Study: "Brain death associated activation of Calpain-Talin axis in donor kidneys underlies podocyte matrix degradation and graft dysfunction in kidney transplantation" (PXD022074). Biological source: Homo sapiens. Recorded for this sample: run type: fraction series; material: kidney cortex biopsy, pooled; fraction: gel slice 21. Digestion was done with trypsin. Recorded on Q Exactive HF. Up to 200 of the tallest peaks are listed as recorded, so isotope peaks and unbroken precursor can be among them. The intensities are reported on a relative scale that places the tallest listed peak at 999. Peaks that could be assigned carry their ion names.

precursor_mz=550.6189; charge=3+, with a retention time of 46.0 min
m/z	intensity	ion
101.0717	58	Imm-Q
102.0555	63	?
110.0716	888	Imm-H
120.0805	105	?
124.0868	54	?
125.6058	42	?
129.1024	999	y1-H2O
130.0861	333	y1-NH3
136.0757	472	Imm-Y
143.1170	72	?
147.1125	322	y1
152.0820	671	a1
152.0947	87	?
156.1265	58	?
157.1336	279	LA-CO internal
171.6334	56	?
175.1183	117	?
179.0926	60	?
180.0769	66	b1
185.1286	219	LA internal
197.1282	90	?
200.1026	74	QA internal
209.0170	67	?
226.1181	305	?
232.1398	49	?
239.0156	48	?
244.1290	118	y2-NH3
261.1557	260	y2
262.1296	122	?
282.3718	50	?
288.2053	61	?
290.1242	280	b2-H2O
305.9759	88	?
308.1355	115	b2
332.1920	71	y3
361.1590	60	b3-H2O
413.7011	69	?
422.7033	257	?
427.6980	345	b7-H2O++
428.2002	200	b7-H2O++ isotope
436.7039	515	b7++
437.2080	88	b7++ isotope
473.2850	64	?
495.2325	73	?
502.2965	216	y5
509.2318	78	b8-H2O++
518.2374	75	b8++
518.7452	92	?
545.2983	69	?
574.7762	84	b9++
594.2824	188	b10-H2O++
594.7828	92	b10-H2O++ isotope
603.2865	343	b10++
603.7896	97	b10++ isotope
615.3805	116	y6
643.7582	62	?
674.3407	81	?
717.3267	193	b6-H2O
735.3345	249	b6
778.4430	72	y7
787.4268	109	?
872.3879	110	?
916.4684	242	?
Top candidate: [Acetyl]-HQAQIDHYLGLANK (confidence 90%)
Mods: acetylation on the N-terminus
Formula: C73H112N22O22
Mass error: +1.6 ppm
Share of listed intensity explained: 74%
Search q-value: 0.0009
Order not shown by the fragments: A3-D6